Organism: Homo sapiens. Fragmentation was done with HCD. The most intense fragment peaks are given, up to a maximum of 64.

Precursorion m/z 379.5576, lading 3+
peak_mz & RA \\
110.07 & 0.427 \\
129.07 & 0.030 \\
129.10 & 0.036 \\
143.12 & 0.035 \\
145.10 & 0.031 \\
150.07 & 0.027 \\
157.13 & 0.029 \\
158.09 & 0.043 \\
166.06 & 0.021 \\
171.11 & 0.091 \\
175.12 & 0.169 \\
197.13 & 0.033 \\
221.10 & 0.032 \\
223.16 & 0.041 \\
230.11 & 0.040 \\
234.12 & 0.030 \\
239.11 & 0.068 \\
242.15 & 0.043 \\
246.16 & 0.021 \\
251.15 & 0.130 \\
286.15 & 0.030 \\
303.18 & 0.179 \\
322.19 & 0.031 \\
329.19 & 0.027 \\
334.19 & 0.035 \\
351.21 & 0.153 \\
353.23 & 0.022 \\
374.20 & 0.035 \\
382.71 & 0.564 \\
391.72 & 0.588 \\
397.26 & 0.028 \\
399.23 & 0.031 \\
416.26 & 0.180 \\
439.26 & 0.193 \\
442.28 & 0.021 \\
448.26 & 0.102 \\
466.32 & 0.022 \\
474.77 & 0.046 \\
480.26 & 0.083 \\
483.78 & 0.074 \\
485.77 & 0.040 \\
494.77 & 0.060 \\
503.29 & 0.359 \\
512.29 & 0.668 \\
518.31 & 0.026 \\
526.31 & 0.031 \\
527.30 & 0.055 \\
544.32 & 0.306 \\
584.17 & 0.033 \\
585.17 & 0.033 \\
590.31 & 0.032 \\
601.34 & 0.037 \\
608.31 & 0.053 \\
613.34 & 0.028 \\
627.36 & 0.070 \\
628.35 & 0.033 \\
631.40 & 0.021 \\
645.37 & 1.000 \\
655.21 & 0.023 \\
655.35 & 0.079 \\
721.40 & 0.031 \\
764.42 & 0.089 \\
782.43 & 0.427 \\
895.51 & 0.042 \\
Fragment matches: imm(H) = 110.07, internal GA = 129.07, a2 = 143.12, y1-NH3 = 158.09, b2 = 171.11, y1 = 175.12, internal HT-H2O = 221.10, internal LH-CO = 223.16, internal TQ = 230.11, internal HT = 239.11, b3 = 242.15, y2 = 246.16, internal LH = 251.15, y3-NH3 = 286.15, y3 = 303.18, internal ALH = 322.19, y7-H2O 2+ = 382.71, y7 2+ = 391.72, y4-NH3 = 399.23, y4 = 416.26, y8-H2O 2+ = 439.26, y8 2+ = 448.26, y9-H2O 2+ = 474.77, internal LHTQ = 480.26, y9 2+ = 483.78, y10-H2O 2+ = 503.29, y10 2+ = 512.29, y5-NH3 = 527.30, y5 = 544.32, y6-H2O = 627.36, y6-NH3 = 628.35, y6 = 645.37, b7 = 721.40, y7-H2O = 764.42, y7 = 782.43, y8 = 895.51
Peptide: IGALHTQIGAR, 99%
Precursor error: +4.2 ppm | Organism: Homo sapiens | Neutral mass: 1135.651 Da | Residues the ladder does not order: none